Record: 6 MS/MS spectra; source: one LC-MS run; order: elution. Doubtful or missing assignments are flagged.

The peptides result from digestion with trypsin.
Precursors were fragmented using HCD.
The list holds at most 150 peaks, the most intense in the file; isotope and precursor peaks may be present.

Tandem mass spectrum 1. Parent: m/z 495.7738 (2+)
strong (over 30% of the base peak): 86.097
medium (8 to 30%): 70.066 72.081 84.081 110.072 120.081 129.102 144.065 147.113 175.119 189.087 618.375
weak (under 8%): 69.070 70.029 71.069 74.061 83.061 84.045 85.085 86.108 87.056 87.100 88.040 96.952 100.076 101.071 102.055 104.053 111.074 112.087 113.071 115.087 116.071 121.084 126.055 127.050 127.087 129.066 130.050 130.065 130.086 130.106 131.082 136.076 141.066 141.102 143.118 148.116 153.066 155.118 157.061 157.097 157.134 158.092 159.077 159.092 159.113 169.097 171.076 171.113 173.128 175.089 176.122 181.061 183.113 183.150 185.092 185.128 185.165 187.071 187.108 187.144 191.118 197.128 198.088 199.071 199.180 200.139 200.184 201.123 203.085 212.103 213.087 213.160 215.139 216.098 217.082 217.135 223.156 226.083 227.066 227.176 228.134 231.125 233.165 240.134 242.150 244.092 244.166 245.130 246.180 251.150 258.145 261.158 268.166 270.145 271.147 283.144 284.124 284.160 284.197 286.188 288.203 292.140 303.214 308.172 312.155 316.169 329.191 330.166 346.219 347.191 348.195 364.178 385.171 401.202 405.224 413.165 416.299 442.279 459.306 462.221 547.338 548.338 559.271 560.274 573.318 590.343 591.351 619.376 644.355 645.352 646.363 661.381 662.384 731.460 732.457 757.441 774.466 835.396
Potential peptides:
1) DTLAMIK(+43.01)R - probable
Assigned peaks: 74.061 immonium T, 86.097 immonium L/I, 87.100 immonium L/I isotope, 88.040 a1, 104.053 immonium M, 112.087 immonium R-NH3, 158.092 y1-NH3, 175.119 y1, 176.122 y1 isotope, 189.087 a2, 199.071 b2-H2O, 217.082 b2, 312.155 b3-H2O, 316.169 internal LAM, 329.191 y2-NH3, 330.166 b3, 346.219 y2, 401.202 b4, 442.279 y3-NH3, 459.306 y3, 573.318 y4-NH3, 590.343 y4, 591.351 y4 isotope, 644.355 y5-NH3, 661.381 y5, 662.384 y5 isotope, 757.441 y6-NH3, 774.466 y6

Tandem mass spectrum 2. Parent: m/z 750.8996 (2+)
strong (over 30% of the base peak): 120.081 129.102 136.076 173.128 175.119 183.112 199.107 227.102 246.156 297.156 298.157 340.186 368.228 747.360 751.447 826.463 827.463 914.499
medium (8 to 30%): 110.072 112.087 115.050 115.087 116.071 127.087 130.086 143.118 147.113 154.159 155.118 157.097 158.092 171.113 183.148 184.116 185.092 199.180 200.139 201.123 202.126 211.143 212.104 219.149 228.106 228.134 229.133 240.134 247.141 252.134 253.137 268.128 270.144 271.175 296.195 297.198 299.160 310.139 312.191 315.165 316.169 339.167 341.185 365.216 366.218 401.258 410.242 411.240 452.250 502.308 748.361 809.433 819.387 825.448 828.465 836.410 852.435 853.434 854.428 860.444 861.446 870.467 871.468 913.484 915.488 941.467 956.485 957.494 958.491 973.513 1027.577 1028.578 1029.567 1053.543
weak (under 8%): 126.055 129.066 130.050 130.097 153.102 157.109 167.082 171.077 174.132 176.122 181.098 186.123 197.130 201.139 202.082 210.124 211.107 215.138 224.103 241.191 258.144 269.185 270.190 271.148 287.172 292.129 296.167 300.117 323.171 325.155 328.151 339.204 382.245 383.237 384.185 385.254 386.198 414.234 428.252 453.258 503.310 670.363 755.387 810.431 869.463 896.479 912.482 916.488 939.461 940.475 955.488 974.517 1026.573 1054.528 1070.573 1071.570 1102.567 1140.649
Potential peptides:
1) LSTPEILPSTTDAR - probable
Assigned peaks: 112.087 immonium R-NH3, 157.109 y1-H2O, 158.092 y1-NH3, 173.128 a2, 174.132 a2 isotope, 175.119 y1, 176.122 y1 isotope, 183.112 b2-H2O, 184.116 b2-H2O isotope, 201.123 b2, 246.156 y2, 310.139 internal TPE-H2O, 328.151 internal TPE, 340.186 internal PEI, 747.360 y7, 748.361 y7 isotope, 860.444 y8, 861.446 y8 isotope, 1102.567 y10

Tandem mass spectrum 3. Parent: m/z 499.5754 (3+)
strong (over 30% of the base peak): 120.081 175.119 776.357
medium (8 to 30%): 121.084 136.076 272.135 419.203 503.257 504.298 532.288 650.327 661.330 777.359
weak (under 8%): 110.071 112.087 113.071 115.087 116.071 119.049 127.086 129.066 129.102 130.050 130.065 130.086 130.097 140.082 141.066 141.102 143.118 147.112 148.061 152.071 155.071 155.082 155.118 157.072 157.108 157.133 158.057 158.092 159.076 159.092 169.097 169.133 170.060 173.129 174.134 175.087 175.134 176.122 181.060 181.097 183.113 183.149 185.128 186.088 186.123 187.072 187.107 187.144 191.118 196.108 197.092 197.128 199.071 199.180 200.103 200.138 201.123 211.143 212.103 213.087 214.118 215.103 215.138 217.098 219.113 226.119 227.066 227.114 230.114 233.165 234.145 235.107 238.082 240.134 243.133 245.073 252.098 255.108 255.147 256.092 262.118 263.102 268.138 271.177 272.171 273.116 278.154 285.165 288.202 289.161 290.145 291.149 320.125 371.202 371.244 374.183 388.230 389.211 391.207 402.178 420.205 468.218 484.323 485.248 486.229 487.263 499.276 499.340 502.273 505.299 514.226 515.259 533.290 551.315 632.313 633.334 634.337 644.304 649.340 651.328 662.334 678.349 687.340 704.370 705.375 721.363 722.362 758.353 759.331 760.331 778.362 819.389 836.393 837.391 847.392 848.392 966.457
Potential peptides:
1) RDFLEDAFNVN(+0.98)R - probable
2) RDFLEDAFN(+0.98)VNR - outside chance
Assigned peaks, taking the likeliest candidate: 112.087 immonium R-NH3, 120.081 immonium F, 121.084 immonium F isotope, 157.108 y1-H2O, 158.092 y1-NH3, 159.076 internal DA-CO, 175.119 y1, 176.122 y1 isotope, 186.123 internal NV-CO, 187.072 internal DA, 187.107 internal VN(+0.98)-CO, 191.118 internal AF-CO, 214.118 internal NV, 215.103 internal VN(+0.98), 215.138 internal LE-CO, 219.113 internal AF, 235.107 internal DF-CO, 243.133 internal LE, 255.108 b2-NH3, 262.118 internal FN, 263.102 internal DF, 272.135 b2, 273.116 y2-NH3, 290.145 y2, 291.149 y2 isotope, 371.202 y3-H2O, 389.211 y3, 391.207 a3, 402.178 b3-NH3, 419.203 b3, 420.205 b3 isotope, 485.248 y4-H2O, 486.229 y4-NH3, 503.257 y4, 515.259 b4-NH3, 532.288 b4, 533.290 b4 isotope, 633.334 a5, 634.337 a5 isotope, 644.304 b5-NH3, 650.327 y5, 651.328 y5 isotope, 661.330 b5, 662.334 b5 isotope, 721.363 y6, 722.362 y6 isotope, 758.353 b6-H2O, 759.331 b6-NH3, 760.331 b6-NH3 isotope, 776.357 b6, 777.359 b6 isotope, 778.362 b6 2nd isotope, 836.393 y7, 837.391 y7 isotope, 847.392 b7, 848.392 b7 isotope

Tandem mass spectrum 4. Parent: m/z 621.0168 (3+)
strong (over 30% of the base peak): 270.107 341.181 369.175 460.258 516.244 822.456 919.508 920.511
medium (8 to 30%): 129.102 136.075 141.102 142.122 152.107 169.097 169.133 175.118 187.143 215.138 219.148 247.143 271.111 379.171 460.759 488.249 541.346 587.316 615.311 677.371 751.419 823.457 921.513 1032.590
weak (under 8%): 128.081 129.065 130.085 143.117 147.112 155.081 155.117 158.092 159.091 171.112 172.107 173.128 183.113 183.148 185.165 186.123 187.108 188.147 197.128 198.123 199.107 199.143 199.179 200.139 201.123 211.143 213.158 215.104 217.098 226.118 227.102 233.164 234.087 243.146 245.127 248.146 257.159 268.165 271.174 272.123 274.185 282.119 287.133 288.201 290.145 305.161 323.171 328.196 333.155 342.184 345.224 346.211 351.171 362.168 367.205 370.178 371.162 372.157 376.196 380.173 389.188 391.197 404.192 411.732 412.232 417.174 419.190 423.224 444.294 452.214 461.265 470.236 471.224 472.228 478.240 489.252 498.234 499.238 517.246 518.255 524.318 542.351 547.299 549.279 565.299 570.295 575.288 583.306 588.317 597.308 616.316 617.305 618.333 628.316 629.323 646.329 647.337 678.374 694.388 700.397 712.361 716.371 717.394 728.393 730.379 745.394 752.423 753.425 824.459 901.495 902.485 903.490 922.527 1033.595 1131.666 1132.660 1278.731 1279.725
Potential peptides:
1) LTPGDVFVIPAGH(+15.99)PVAVR - probable
Assigned peaks: 129.065 internal AG, 141.102 internal PA-CO, 143.117 internal VA-CO, 155.081 internal PG, 158.092 y1-NH3, 169.097 internal PA, 171.112 internal VA, 175.118 y1, 183.148 internal IP-CO, 185.165 internal VI-CO, 187.108 internal DV-CO, 187.143 a2, 188.147 a2 isotope, 197.128 b2-H2O, 199.107 internal TP, 211.143 internal IP, 213.158 internal VI, 215.104 internal DV, 215.138 b2, 219.148 internal VF-CO, 226.118 internal PAG, 247.143 internal VF, 248.146 internal VF isotope, 257.159 y2-NH3, 268.165 internal PVA, 270.107 internal PGD, 271.111 internal PGD isotope, 271.174 y5++, 272.123 internal GDV, 274.185 y2, 282.119 internal AGH(+15.99), 328.196 y3-NH3, 345.224 y3, 346.211 internal VFV, 362.168 internal DVF, 369.175 internal PGDV, 370.178 internal PGDV isotope, 379.171 internal PAGH(+15.99), 380.173 internal PAGH(+15.99) isotope, 411.732 y8++, 412.232 y8++ isotope, 419.190 internal GDVF, 444.294 y4, 460.258 y9++, 460.759 y9++ isotope, 461.265 y9++ 2nd isotope, 516.244 internal PGDVF, 517.246 internal PGDVF isotope, 524.318 y5-NH3, 541.346 y5, 542.351 y5 isotope, 565.299 b6-H2O, 575.288 internal PAGH(+15.99)PV, 583.306 b6, 615.311 internal PGDVFV, 616.316 internal PGDVFV isotope, 677.371 y6-NH3, 678.374 y6-NH3 isotope, 694.388 y6, 712.361 b7-H2O, 730.379 b7, 751.419 y7, 752.423 y7 isotope, 753.425 y7 2nd isotope, 822.456 y8, 823.457 y8 isotope, 824.459 y8 2nd isotope, 902.485 y9-NH3, 903.490 y9-NH3 isotope, 919.508 y9, 920.511 y9 isotope, 921.513 y9 2nd isotope, 1032.590 y10, 1033.595 y10 isotope, 1131.666 y11, 1132.660 y11 isotope, 1278.731 y12, 1279.725 y12 isotope

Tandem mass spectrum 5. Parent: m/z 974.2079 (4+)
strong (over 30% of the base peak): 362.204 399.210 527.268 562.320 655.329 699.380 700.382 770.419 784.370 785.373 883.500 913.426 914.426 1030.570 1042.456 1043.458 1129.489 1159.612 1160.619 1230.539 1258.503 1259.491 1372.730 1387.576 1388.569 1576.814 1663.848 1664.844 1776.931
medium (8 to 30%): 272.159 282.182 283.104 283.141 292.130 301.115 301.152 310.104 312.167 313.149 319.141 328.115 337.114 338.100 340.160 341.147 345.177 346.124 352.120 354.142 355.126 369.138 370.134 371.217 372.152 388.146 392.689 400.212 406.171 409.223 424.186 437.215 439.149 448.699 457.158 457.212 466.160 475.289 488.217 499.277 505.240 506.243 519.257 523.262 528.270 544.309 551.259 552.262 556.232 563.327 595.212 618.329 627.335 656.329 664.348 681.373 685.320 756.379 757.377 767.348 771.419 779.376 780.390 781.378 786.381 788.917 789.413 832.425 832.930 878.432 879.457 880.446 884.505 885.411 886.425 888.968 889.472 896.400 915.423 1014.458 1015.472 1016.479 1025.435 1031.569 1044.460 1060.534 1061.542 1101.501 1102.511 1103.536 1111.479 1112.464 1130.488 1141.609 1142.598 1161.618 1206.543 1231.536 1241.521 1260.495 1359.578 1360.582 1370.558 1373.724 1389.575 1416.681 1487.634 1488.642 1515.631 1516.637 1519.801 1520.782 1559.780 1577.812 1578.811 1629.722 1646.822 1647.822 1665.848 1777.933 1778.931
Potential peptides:
1) RGGQQQEEESEEQNEGNSVLSGFNVEFLAHSLNTK isolated at M+2 - probable
Assigned peaks: 283.104 internal NEG-H2O, 283.141 internal NSV-H2O, 292.130 internal SGF, 301.115 internal NEG, 301.152 internal NSV, 319.141 internal GFN, 328.115 internal EES-H2O, 345.177 y3-NH3, 346.124 internal EES, 354.142 internal EQN-H2O, 362.204 y3, 371.217 a4, 372.152 internal EQN, 388.146 internal EGNS, 392.689 b7++, 399.210 b4, 400.212 b4 isotope, 406.171 internal SGFN, 409.223 internal LAHS, 448.699 b8-NH3++, 457.212 b8++, 475.289 y4, 499.277 a5, 527.268 b5, 528.270 b5 isotope, 544.309 y5-H2O, 562.320 y5, 563.327 y5 isotope, 627.335 a6, 655.329 b6, 656.329 b6 isotope, 681.373 y6-H2O, 699.380 y6, 700.382 y6 isotope, 756.379 a7, 757.377 a7 isotope, 767.348 b7-NH3, 770.419 y7, 771.419 y7 isotope, 784.370 b7, 785.373 b7 isotope, 786.381 b7 2nd isotope, 788.917 y14++, 789.413 y14++ isotope, 832.425 y15++, 832.930 y15++ isotope, 883.500 y8, 884.505 y8 isotope, 888.968 y16++, 889.472 y16++ isotope, 1014.458 a9, 1025.435 b9-NH3, 1030.570 y9, 1031.569 y9 isotope, 1042.456 b9, 1043.458 b9 isotope, 1044.460 b9 2nd isotope, 1101.501 a10, 1102.511 a10 isotope, 1111.479 b10-H2O, 1112.464 b10-NH3, 1129.489 b10, 1130.488 b10 isotope, 1141.609 y10-H2O, 1159.612 y10, 1160.619 y10 isotope, 1161.618 y10 2nd isotope, 1359.578 a12, 1360.582 a12 isotope, 1370.558 b12-NH3, 1372.730 y12, 1373.724 y12 isotope, 1387.576 b12, 1388.569 b12 isotope, 1389.575 b12 2nd isotope, 1416.681 y26-H2O++, 1487.634 a13, 1488.642 a13 isotope, 1515.631 b13, 1516.637 b13 isotope, 1519.801 y13, 1559.780 y14-NH3, 1576.814 y14, 1577.812 y14 isotope, 1578.811 y14 2nd isotope, 1646.822 y15-NH3, 1647.822 y15-NH3 isotope, 1663.848 y15, 1664.844 y15 isotope, 1665.848 y15 2nd isotope, 1776.931 y16, 1777.933 y16 isotope, 1778.931 y16 2nd isotope

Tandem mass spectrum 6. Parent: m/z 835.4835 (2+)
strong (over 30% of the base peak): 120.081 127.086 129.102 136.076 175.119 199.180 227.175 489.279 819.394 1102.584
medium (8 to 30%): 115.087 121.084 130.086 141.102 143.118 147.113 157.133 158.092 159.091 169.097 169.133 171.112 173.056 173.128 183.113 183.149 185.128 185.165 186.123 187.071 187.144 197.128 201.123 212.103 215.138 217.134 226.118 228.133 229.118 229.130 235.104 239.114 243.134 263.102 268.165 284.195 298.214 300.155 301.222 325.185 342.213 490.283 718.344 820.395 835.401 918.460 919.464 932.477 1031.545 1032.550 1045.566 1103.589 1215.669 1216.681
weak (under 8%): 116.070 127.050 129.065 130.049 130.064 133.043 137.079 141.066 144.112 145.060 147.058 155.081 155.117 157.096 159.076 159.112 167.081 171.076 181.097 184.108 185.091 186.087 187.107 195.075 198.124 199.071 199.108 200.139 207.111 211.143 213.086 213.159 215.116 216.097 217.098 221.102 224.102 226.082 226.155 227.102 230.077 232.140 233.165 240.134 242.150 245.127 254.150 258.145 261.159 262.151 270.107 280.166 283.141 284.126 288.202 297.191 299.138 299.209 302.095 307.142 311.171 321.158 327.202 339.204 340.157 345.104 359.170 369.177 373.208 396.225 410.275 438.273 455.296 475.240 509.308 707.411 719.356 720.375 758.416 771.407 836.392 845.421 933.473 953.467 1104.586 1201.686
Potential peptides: none found